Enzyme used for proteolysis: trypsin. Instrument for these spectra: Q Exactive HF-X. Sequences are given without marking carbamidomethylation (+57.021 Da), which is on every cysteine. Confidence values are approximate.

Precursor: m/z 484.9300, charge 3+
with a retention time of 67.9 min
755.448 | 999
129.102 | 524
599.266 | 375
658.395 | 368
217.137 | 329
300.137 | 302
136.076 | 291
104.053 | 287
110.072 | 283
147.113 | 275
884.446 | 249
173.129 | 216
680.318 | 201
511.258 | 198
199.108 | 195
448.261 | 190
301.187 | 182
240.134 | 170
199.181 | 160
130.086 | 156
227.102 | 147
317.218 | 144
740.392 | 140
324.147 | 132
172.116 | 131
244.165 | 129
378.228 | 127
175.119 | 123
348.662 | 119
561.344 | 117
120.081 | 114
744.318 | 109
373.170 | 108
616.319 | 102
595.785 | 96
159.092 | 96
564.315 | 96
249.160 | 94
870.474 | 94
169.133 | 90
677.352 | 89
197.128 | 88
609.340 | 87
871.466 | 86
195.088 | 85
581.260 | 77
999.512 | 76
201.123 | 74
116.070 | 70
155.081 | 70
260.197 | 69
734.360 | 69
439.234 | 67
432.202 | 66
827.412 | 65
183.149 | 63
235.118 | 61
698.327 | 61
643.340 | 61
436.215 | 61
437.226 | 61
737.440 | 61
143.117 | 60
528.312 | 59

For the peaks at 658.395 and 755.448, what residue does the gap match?
The gap equals 97.053 and corresponds to proline (P), which has a residue mass of 97.053.

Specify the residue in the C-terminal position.
Lysine, i.e. K.

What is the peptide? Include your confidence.
VPEKEDPPLMGLK - confident

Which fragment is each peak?
m/z 104.053: immonium M
m/z 129.102: y1-H2O
m/z 130.086: y1-NH3
m/z 147.113: y1
m/z 169.133: a2
m/z 197.128: b2
m/z 260.197: y2
m/z 317.218: y3
m/z 373.170: int. KED
m/z 378.228: y7++
m/z 439.234: int. PPLM
m/z 448.261: y4
m/z 561.344: y5
m/z 564.315: y10++
m/z 599.266: int. PEKED
m/z 609.340: int. PPLMGL
m/z 658.395: y6
m/z 677.352: y12++
m/z 680.318: b6-H2O
m/z 698.327: b6
m/z 755.448: y7
m/z 870.474: y8
m/z 999.512: y9

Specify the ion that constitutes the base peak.
The peak at m/z 755.448 is the ion y7, which here means the last 7 residues (PPLMGLK), charge 1+.

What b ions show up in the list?
b2 and b6.

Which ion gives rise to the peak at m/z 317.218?
The identity of the m/z 317.218 peak is y3: the last 3 residues (GLK), charge 1+.

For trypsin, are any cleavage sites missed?
Yes, 1; the enzyme did not cut after K4.